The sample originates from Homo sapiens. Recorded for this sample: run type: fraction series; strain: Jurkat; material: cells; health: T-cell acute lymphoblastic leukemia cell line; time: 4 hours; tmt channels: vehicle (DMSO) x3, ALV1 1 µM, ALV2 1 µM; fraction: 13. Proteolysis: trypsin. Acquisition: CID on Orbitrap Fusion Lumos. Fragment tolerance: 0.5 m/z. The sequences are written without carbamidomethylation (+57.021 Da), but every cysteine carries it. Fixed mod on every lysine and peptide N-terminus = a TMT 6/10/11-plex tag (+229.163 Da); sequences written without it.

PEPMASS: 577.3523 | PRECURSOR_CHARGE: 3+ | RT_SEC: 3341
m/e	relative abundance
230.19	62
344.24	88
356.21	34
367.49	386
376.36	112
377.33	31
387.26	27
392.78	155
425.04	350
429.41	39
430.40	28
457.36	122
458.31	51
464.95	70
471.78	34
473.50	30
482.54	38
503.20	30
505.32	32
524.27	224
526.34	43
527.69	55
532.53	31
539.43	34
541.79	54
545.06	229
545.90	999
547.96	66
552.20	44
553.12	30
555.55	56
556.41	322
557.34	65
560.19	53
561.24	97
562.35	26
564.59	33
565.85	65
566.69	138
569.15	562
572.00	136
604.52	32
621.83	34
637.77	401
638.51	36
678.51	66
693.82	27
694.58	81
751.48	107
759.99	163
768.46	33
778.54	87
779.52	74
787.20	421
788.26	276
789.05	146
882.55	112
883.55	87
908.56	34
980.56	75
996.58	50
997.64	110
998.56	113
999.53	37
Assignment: NIPNVDDKK
Est. probability: 98%
Elemental formula: C68[13C]12H135N16[15N]3O22 | Calculated monoisotopic mass: 1729.0343 Da | Precursor error: +0.5 ppm | Matched intensity: 25% | Cleavages seen: 6 of 8 | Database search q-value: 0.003 | Neutral mass: 1729.035 Da | Order not shown by the fragments: P3-V5
Ion assignments:
376.36 y1 +K
367.49 y2^2 +K
425.04 y3^2 +D
482.54 y4^2 +D
637.77 y7^2 +PNV
344.24 b1 +N
457.36 b2 +I
882.55 b6
997.64 b7 +D
980.56 b7-NH3
429.41 a2
526.34 a3
377.33 y1 iso1
458.31 b2 iso1